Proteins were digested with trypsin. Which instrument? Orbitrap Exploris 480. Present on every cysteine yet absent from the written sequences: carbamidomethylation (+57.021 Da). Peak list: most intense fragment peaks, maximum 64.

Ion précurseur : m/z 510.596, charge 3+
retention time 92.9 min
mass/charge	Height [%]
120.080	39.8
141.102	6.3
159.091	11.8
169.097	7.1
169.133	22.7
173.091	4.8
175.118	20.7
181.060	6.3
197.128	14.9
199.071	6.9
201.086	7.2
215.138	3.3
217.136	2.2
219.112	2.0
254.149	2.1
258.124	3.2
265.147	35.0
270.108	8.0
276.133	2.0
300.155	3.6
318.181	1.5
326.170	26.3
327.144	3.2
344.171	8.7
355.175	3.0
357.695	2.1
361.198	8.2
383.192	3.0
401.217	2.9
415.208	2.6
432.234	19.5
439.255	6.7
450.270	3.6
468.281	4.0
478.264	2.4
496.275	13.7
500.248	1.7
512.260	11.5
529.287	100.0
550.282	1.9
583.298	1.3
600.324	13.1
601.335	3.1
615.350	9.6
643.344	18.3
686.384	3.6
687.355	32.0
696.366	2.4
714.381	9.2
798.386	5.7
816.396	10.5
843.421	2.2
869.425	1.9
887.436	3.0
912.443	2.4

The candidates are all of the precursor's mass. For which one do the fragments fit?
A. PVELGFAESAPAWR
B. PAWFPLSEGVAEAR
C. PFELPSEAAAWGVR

Answer A: PVELGFAESAPAWR.

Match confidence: very strong
Fragment assignments: y1 at 175.12 | y2 at 361.20 | y3 at 432.23 | y4 at 529.29 | y4++ at 265.15 | y5 at 600.32 | y6 at 687.36 | y7 at 816.40 | y8 at 887.44 | b2 at 197.13 | b3 at 326.17 | b4 at 439.26 | b5 at 496.28 | b6 at 643.34 | b7 at 714.38 | b8 at 843.42 | y2-NH3 at 344.17 | y3-NH3 at 415.21 | y4-NH3 at 512.26 | y5-NH3 at 583.30 | y7-H2O at 798.39 | y8-H2O at 869.43 | b5-H2O at 478.26 | b7-H2O at 696.37 | b9-H2O at 912.44 | a2 at 169.13 | a5 at 468.28 | a6 at 615.35 | a7 at 686.38 | int AP-CO at 141.10 | int AP at 169.10 | int AE-CO at 173.09 | int AE at 201.09 | int FA at 219.11 | int AW at 258.12 | int GFA at 276.13 | int ELG at 300.16 | int LGF at 318.18 | int PAW at 355.18 | F immonium at 120.08 | W immonium at 159.09